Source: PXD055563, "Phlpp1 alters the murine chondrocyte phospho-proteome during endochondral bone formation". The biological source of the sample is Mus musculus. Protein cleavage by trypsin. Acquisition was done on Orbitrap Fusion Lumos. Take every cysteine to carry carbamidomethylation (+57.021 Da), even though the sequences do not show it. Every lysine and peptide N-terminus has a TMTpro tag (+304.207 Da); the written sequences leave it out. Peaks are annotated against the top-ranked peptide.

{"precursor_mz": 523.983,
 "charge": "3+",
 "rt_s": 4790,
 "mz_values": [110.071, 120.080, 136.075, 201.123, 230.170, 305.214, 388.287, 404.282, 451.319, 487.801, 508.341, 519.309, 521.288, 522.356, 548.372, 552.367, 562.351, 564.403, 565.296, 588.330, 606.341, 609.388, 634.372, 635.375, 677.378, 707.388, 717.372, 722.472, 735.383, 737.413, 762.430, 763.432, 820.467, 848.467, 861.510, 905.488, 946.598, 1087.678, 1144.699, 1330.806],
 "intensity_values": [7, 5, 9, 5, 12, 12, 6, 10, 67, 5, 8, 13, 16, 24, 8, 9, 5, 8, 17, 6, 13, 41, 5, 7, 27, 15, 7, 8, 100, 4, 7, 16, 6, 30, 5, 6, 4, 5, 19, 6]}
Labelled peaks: y1 +K (451.32) | y2 +A (522.36) | y3 +S (609.39) | y4 +L (722.47) | b1 +V (404.28) | b2 +D (519.31) | b3 +S (606.34) | b4 +E (735.38) | b5 +I (848.47) | b3-H2O (588.33) | b4-H2O (717.37) | a4 (707.39) | a5 (820.47) | int(LS) (201.12) | cleaved tag (305.21)
Likeliest peptide: VDSEILSAK (confidence 99%)
Chemical formula: C57[13C]14H122N12[15N]4O22
Monoisotopic mass: 1568.9271 Da
Matched intensity: 61%
Bond coverage: 8 of 8
Protein match: MMS19 nucleotide excision repair protein homolog (Mms19, Q9D071)
Location: 268-276
Taxon: Mus musculus
Residues the ladder does not order: none